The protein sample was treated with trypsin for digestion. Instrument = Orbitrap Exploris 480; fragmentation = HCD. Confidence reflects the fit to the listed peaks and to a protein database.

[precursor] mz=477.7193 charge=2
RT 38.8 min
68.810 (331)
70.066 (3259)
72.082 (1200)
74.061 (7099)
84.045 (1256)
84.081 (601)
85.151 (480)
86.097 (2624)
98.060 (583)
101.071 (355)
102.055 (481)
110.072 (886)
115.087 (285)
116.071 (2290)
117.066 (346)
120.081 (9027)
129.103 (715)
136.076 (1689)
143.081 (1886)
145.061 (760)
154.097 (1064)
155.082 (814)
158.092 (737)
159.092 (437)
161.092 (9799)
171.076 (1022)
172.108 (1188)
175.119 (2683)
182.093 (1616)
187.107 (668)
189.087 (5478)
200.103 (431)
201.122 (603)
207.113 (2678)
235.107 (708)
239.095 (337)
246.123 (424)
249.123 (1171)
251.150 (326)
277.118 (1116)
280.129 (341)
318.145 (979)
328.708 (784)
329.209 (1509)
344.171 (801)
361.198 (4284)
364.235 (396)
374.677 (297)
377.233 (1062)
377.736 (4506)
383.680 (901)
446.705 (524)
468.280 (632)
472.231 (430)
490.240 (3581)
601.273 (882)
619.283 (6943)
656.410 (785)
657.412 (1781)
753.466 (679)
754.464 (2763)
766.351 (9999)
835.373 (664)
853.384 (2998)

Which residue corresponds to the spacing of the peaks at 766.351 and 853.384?
The spacing comes out at 87.033. That corresponds to serine (S), residue mass 87.032.

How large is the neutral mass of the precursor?
953.424 Da, calculated as (m/z − 1.00728) × 2.

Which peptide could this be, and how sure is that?
TSFEEWR
Reliability: 0.99

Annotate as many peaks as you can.
175.119: y1
361.198: y2
490.240: y3
619.283: y4
766.351: y5
383.680: y5^2
853.384: y6
189.087: b2
158.092: y1-17
344.171: y2-17
472.231: y3-18
601.273: y4-18
374.677: y5-18^2
835.373: y6-18
171.076: b2-18
318.145: b3-18
74.061: a1
161.092: a2
207.113: SF-28 internal
235.107: SF internal
249.123: FE-28 internal
277.118: FE internal
84.045: imm E-18
102.055: imm E
120.081: imm F
159.092: imm W

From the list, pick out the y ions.
y1, y2, y3, y4, y5 and y6.

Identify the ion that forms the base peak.
Ion y5 is the peak at m/z 766.351: the last 5 residues (FEEWR), charge 1+.